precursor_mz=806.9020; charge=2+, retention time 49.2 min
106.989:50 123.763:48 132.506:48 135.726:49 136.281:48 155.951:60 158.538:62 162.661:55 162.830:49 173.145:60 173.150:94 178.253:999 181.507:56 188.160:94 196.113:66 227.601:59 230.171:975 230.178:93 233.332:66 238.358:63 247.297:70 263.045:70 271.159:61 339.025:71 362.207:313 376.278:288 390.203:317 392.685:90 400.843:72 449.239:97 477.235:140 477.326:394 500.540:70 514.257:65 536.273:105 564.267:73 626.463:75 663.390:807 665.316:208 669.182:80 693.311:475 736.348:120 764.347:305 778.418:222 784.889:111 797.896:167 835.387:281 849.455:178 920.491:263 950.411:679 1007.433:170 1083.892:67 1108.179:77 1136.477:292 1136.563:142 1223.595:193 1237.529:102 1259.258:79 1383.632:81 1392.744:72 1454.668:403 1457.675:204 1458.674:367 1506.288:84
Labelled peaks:
376.28: y1
477.33: y2
663.39: y4
778.42: y5
849.46: y6
920.49: y7
1136.56: y9
1223.60: y10
390.20: b1
477.24: b2
564.27: b3
693.31: b4
764.35: b5
835.39: b6
950.41: b7
1007.43: b8
1136.48: b9
1237.53: b10
362.21: a1
449.24: a2
536.27: a3
665.32: a4
736.35: a5
797.90: parent-H2O^2+
230.17: whole tag
Suggested sequence: [TMT6plex]-C[Carbamidomethyl]SSEAADGETK[TMT6plex] (0.99)
Modifications: a TMT 6/10/11-plex tag on the N-terminus, carbamidomethylation on C1 and a TMT 6/10/11-plex tag on K11
Intensity explained: 62%
Bonds covered: 10 of 10
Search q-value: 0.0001
Protein match: Rubrerythrin (Dhaf_2304, B8FTA1)
Protein positions: 109-119
Organism: Desulfitobacterium hafniense
Measured neutral mass: 1611.789 Da
Stretches of unproven order: none

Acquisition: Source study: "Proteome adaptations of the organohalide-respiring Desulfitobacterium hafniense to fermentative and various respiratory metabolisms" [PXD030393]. This sample is of Desulfitobacterium hafniense DCB-2 origin. Proteolysis was carried out with trypsin. The fragmentation method was HCD, and the measurements were made on Orbitrap Fusion Lumos.